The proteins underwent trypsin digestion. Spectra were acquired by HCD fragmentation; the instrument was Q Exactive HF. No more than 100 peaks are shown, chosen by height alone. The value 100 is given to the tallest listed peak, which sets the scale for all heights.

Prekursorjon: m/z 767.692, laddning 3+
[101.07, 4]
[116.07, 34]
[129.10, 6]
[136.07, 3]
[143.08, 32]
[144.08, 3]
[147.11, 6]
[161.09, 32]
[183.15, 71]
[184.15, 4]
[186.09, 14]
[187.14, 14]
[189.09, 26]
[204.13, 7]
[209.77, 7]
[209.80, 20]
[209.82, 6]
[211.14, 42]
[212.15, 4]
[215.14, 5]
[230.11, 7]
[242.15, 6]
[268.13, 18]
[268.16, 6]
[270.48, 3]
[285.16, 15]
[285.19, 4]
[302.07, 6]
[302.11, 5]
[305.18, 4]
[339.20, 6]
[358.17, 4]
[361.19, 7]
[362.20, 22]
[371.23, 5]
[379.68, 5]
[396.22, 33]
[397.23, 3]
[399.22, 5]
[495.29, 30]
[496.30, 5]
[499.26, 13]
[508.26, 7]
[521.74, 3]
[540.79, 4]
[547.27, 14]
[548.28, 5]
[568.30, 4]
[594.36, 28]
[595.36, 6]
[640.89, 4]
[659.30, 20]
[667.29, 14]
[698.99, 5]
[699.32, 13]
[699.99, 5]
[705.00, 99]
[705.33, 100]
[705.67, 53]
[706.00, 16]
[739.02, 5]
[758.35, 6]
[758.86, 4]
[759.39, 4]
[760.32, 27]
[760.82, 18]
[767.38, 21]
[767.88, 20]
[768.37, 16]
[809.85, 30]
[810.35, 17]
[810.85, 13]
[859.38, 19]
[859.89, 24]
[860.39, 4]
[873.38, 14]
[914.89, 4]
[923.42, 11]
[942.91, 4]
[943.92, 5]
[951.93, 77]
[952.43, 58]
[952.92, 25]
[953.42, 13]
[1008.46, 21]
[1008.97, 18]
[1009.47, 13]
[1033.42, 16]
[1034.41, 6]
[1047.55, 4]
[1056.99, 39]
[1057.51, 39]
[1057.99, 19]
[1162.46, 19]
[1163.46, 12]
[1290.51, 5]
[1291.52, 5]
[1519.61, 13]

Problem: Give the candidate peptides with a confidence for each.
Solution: STPLGQVVTQQEC[Carbamidomethyl]DVC[Carbamidomethyl]HGTGK 0.99

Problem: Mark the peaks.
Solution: [(147.11, "y1"), (204.13, "y2"), (305.18, "y3"), (362.20, "y4"), (499.26, "y5"), (659.30, "y6"), (758.35, "y7"), (379.68, "y7++"), (873.38, "y8"), (1033.42, "y9"), (1162.46, "y10"), (1290.51, "y11"), (1519.61, "y13"), (760.32, "y13++"), (809.85, "y14++"), (859.38, "y15++"), (923.42, "y16++"), (951.93, "y17++"), (1008.46, "y18++"), (1056.99, "y19++"), (705.00, "y19+++"), (189.09, "b2"), (399.22, "b4"), (129.10, "y1-H2O"), (914.89, "y16-NH3++"), (942.91, "y17-H2O++"), (268.13, "b3-H2O"), (161.09, "a2"), (371.23, "a4"), (183.15, "internal PL-CO"), (186.09, "internal GQ"), (211.14, "internal PL"), (230.11, "internal TQ"), (268.16, "internal PLG"), (285.16, "internal GQV"), (358.17, "internal TQQ"), (396.22, "internal PLGQ"), (495.29, "internal PLGQV"), (594.36, "internal PLGQVV"), (101.07, "imm Q"), (184.15, "internal PL-CO isotope"), (212.15, "internal PL isotope"), (397.23, "internal PLGQ isotope"), (595.36, "internal PLGQVV isotope"), (705.33, "y19+++ isotope"), (705.67, "y19+++ 2nd isotope"), (706.00, "y19+++ 3rd isotope"), (760.82, "y13++ isotope"), (810.35, "y14++ isotope"), (810.85, "y14++ 2nd isotope"), (859.89, "y15++ isotope"), (860.39, "y15++ 2nd isotope"), (952.43, "y17++ isotope"), (952.92, "y17++ 2nd isotope"), (953.42, "y17++ 3rd isotope"), (1008.97, "y18++ isotope"), (1009.47, "y18++ 2nd isotope"), (1163.46, "y10 isotope"), (1291.52, "y11 isotope")]